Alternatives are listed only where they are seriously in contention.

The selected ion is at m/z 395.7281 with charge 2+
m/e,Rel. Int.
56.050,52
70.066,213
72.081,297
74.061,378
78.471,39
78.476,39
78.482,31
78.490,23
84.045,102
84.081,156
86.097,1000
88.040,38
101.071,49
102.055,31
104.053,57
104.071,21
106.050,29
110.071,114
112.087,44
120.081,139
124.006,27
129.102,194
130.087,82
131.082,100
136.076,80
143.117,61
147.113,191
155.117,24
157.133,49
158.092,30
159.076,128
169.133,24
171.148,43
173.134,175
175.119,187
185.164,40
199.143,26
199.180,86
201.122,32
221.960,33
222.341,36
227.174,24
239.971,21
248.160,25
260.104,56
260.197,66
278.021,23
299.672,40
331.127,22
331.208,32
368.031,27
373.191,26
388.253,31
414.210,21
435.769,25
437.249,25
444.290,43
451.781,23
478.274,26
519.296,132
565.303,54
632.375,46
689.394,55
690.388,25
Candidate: TGIMQLK
Posterior probability: 0.99
Modified residues: none
Molecular formula: C34H63N9O10S
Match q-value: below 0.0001
Protein match: Phosphorylase b kinase regulatory subunit alpha, skeletal muscle isoform (PHKA1, P46020)
Position in protein: 1000-1006
Organism: Homo sapiens
Peaks accounted for: 147.113: y1, 260.197: y2, 388.253: y3, 519.296: y4, 632.375: y5, 689.394: y6, 159.076: b2, 129.102: y1-H2O, 130.087: y1-NH3, 74.061: a1, 131.082: a2, 260.104: internal-MQ, 373.191: internal-IMQ, 84.045: imm. Q-NH3, 84.081: imm. K-NH3, 86.097: imm. L/I, 101.071: imm. Q, 104.053: imm. M

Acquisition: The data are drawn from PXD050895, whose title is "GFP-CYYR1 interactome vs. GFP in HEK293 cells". Organism of origin: Homo sapiens. Sample details: strain: HEK293; material: cell lysate; extract: GFP-Trap affinity pull-down. Digestion protease: trypsin. MS2 spectra: HCD, acquired on Q Exactive HF-X.